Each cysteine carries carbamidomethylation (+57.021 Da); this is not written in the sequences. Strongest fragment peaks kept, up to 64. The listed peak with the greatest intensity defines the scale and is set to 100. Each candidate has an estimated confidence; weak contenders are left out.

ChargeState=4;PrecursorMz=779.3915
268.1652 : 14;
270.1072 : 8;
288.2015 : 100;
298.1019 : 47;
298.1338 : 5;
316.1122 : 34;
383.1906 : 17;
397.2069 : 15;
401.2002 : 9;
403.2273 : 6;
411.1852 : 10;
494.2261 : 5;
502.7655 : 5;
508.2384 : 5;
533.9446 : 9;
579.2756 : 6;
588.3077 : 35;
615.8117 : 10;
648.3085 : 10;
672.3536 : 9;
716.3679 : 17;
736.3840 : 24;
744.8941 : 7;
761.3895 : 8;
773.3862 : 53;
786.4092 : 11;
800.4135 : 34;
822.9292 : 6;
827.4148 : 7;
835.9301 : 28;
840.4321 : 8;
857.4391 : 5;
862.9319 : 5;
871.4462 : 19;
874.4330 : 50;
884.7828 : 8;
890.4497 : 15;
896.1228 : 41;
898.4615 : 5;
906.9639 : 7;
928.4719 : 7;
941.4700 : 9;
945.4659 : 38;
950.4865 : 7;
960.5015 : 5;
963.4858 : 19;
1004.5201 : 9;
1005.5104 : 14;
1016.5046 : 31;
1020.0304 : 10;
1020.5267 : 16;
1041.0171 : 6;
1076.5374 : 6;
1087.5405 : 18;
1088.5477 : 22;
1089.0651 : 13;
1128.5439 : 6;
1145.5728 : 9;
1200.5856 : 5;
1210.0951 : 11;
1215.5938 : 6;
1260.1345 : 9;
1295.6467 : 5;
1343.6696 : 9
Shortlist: {"EADLPAVENHLSRPEIQQAAATGQGQDIR": "very strong"}
Elemental formula: C130H212N42O47
Calculated mass: 3113.5490 Da
Precursor mass error: -3.9 ppm
Explained intensity: 67%
Bond coverage: 18 of 28
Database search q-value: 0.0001
Taxon: Nitrospira moscoviensis
Observed mass: 3113.537 Da
Fragment annotation: PAV internal = 268.1652 | y(2) = 288.2015 | b(3)-H2O = 298.1019 | b(3) = 316.1122 | ADLP internal = 397.2069 | y(3) = 403.2273 | b(4)-H2O = 411.1852 | b(5)-H2O = 508.2384 | b(6)-H2O = 579.2756 | y(5) = 588.3077 | PAVENH internal = 648.3085 | y(6) = 716.3679 | y(7) = 773.3862 | y(8) = 874.4330 | y(25)+++ = 896.1228 | b(17)-H2O++ = 941.4700 | y(9) = 945.4659 | b(17)++ = 950.4865 | y(18)++ = 963.4858 | b(18)-H2O++ = 1005.5104 | y(10) = 1016.5046 | y(19)++ = 1020.0304 | y(19)++ 13C = 1020.5267 | b(19)-H2O++ = 1041.0171 | b(20)-H2O++ = 1076.5374 | y(11) = 1087.5405 | y(20)++ = 1088.5477 | y(21)++ = 1145.5728 | y(22)++ = 1210.0951 | y(12) = 1215.5938 | y(13) = 1343.6696

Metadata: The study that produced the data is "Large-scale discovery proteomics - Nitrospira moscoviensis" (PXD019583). The sample was sourced from Nitrospira moscoviensis. The peptides result from digestion with trypsin. Data were collected on Q Exactive.